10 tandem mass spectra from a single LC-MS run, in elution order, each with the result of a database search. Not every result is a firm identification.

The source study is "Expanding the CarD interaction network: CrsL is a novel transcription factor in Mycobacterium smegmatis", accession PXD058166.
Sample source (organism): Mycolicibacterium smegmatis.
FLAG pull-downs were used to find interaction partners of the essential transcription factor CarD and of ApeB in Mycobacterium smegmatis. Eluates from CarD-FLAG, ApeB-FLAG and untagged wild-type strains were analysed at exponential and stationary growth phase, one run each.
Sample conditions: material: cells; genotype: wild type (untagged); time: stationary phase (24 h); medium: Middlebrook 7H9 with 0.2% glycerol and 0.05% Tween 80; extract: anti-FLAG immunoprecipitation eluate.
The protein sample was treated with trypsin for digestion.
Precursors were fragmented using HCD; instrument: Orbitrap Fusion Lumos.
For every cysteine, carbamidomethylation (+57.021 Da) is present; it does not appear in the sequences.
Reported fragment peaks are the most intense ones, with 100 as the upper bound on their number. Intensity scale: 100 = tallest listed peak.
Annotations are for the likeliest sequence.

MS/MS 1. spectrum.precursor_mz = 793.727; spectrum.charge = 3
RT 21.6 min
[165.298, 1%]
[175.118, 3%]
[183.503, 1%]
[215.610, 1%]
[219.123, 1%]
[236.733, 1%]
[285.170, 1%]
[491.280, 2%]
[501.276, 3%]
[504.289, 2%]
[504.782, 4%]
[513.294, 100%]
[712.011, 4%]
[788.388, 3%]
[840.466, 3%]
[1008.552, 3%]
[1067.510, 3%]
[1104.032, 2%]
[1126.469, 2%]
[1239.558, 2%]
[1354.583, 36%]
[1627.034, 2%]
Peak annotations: 175.118: y_1 +R | 501.276: y_4 +PTQ | 513.294: y_9++ | 1239.558: b_12 | 1354.583: b_13 +D | 840.466: y_7-NH3 | 1008.552: y_9-NH3 | 504.289: y_9-H2O++ | 504.782: y_9-NH3++ | 1067.510: y_20-NH3++
Plausible peptides:
1. [Acetyl]-SVPGEREQGAGEDPATVRPTQR (toss-up)

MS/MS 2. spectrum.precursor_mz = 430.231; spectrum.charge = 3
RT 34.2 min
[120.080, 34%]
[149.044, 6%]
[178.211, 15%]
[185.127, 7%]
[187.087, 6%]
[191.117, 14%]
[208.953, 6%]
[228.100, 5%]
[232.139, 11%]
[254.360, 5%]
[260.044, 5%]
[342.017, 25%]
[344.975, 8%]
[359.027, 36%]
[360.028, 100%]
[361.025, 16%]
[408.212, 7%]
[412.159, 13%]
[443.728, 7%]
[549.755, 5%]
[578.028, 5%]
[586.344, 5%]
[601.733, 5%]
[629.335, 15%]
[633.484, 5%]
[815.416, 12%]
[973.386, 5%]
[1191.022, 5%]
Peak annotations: 232.139: y_2 +GR | 629.335: y_6 | 815.416: y_7 +W | 408.212: y_7++ | 443.728: y_8++ +A | 191.117: a_2 | 120.080: imm(F)
Plausible peptides:
1. FAALAWGPKDGR (very likely)
Modifications: none
Taxon: Mycolicibacterium smegmatis
Residues whose order the peaks leave open: F1-L4, G7-D10, G11-R12

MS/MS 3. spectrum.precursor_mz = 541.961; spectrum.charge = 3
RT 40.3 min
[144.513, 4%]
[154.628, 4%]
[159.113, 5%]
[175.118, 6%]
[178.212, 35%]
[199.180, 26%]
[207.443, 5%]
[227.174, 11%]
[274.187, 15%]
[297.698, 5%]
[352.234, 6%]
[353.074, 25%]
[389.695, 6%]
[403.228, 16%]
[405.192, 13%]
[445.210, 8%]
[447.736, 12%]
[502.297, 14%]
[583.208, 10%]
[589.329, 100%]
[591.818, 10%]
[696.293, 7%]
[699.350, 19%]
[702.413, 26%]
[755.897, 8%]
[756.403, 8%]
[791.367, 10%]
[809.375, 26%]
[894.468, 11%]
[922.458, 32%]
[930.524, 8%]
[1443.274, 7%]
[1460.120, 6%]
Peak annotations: 175.118: y_1 +R | 274.187: y_2 +V | 403.228: y_3 +E | 502.297: y_4 +V | 589.329: y_5 +S | 702.413: y_6 +I | 930.524: y_8 +DL | 699.350: y_12++ | 755.897: y_13++ +L | 227.174: b_2 +LL | 809.375: b_7 | 405.192: b_7++ | 922.458: b_8 +L | 791.367: b_7-H2O | 199.180: a_2 | 894.468: a_8 | 756.403: y_13++ isotope
Plausible peptides:
1. LLTDHNDLISVEVR (near certain)
Modifications: none
Taxon: Mycolicibacterium smegmatis
Residues whose order the peaks leave open: T3-N6

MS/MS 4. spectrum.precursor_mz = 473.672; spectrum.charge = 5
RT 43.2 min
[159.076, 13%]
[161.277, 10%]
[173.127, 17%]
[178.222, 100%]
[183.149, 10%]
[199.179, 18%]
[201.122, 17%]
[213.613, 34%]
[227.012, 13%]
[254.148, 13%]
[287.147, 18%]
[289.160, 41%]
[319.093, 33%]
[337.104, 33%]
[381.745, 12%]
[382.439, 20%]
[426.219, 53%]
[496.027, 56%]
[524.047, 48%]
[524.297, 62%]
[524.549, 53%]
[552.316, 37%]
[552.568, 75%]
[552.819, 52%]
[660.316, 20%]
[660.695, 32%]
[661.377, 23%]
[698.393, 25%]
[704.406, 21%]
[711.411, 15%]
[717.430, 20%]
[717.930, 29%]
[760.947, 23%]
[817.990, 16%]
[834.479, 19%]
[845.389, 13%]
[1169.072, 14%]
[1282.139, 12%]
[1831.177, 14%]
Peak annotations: 289.160: y_3 +GGR | 426.219: y_4 +H | 213.613: y_4++ | 287.147: y_5++ +F | 660.316: y_6 +S | 660.695: y_19+++ | 698.393: y_20+++ +I | 159.076: b_2 +AS | 760.947: b_15++ | 254.148: b_3-H2O
Plausible peptides:
1. ASLIVATRVPDRVAAALSFHGGR (very likely)
Modifications: none
Taxon: Mycolicibacterium smegmatis
Residues whose order the peaks leave open: A1-S2, V5-A15, A16-L17, G21-R23

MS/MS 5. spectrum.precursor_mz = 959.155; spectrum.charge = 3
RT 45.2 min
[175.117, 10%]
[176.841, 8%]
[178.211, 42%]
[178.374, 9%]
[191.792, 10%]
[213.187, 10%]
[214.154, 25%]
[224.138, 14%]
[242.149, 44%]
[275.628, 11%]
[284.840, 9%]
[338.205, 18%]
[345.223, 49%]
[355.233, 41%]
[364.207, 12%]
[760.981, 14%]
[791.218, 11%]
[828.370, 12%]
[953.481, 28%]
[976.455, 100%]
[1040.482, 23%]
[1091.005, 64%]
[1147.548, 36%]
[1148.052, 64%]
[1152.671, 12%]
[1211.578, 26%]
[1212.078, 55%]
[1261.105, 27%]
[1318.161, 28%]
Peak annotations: 175.117: y_1 +R | 345.223: y_3 +GI | 976.455: y_18++ | 1040.482: y_19++ +Q | 1091.005: y_20++ +T | 1147.548: y_21++ +L | 1211.578: y_22++ +Q | 1261.105: y_23++ +V | 242.149: b_2 +QL | 355.233: b_3 +I | 224.138: b_2-H2O | 338.205: b_3-NH3 | 214.154: a_2 | 953.481: parent-NH3+++ | 1148.052: y_21++ isotope | 1212.078: y_22++ isotope
Plausible peptides:
1. QLIVQLTQPGTYQTSCRPGMVGDGIR (very likely)
Modifications: only the fixed ones
Taxon: Mycolicibacterium smegmatis
Residues whose order the peaks leave open: Q1-L2, P9-D23, G24-I25

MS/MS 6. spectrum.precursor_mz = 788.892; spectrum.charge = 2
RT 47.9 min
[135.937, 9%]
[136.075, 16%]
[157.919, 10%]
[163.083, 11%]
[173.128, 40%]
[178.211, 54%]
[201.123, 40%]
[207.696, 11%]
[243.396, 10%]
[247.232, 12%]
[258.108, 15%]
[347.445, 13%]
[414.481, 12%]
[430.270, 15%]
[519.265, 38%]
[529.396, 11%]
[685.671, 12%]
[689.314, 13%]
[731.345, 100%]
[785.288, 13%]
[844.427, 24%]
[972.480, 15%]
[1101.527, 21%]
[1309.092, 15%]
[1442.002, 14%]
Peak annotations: 519.265: y_4 | 731.345: y_6 +PD | 844.427: y_7 +L | 972.480: y_8 +Q | 1101.527: y_9 +E | 201.123: b_2 +TV | 173.128: a_2 | 258.108: int. EQ
Plausible peptides:
1. TVAGFEQLPDGTWR (very likely)
Modifications: none
Taxon: Mycolicibacterium smegmatis
Residues whose order the peaks leave open: T1-V2, A3-F5, P9-D10, G11-R14

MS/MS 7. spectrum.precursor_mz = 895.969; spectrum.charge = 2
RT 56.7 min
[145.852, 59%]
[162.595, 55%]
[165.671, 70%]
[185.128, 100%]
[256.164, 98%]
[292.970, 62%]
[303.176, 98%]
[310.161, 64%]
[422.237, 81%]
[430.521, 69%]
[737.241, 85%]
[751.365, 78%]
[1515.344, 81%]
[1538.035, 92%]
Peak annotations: 303.176: y_2 +QR | 751.365: y_6 | 185.128: b_2 +IA | 256.164: b_3 +A
Plausible peptides:
1. IAAVLDDGTALSFVDQR (very likely)
Modifications: none
Taxon: Mycolicibacterium smegmatis
Residues whose order the peaks leave open: I1-A2, V4-L11, S12-D15, Q16-R17

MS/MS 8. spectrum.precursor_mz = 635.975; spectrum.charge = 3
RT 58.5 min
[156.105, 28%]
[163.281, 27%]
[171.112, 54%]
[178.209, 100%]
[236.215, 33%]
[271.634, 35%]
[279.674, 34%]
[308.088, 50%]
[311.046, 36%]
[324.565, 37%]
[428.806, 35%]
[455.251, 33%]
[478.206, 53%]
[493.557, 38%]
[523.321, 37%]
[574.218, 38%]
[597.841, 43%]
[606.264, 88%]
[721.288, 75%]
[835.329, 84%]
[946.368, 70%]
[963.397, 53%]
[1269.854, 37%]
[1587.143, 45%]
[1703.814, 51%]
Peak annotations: 478.206: y_4 | 606.264: y_5 +Q | 721.288: y_6 +D | 835.329: y_7 +N | 963.397: y_8 +Q | 171.112: b_2 +AV | 946.368: y_8-NH3
Plausible peptides:
1. AVVNALDFLQNDQGMDR (very likely)
Modifications: none
Residues whose order the peaks leave open: A1-V2, V3-L9, G14-R17

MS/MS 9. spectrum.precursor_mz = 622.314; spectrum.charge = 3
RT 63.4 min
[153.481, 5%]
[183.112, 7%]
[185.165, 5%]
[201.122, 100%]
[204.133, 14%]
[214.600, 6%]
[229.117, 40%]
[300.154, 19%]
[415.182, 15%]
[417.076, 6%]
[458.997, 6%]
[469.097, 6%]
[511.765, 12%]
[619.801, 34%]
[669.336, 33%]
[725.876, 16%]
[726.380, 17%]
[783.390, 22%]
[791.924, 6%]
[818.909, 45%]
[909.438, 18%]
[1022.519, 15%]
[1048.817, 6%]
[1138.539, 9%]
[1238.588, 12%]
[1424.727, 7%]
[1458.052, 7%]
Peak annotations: 204.133: y_2 +GK | 909.438: y_8 | 1022.519: y_9 +L | 511.765: y_9++ | 1238.588: y_11 +TD | 619.801: y_11++ | 669.336: y_12++ +V | 725.876: y_13++ +I | 783.390: y_14++ +D | 818.909: y_15++ +A | 229.117: b_2 +DL | 300.154: b_3 +A | 415.182: b_4 +D | 201.122: a_2 | 726.380: y_13++ isotope
Plausible peptides:
1. DLADIVTDLGYVRDDGK (near certain)
Modifications: none
Taxon: Mycolicibacterium smegmatis
Residues whose order the peaks leave open: D1-L2, T7-D8, G10-D15, G16-K17

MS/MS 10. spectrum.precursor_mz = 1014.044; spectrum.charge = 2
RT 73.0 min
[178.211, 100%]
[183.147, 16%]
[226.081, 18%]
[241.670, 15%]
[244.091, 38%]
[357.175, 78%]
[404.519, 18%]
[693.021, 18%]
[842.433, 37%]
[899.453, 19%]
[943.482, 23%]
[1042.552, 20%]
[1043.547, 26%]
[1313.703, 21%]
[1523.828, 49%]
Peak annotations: 842.433: y_7 | 943.482: y_8 +T | 1042.552: y_9 +V | 1313.703: y_12 +ASL | 1523.828: y_14 +PI | 244.091: b_2 +NE | 357.175: b_3 +L | 226.081: b_2-H2O | 1043.547: y_9 isotope
Plausible peptides:
1. NELFPIASLVTPNLDEVR (very likely)
Modifications: none
Taxon: Mycolicibacterium smegmatis
Residues whose order the peaks leave open: N1-E2, P5-I6, A7-L9, P12-R18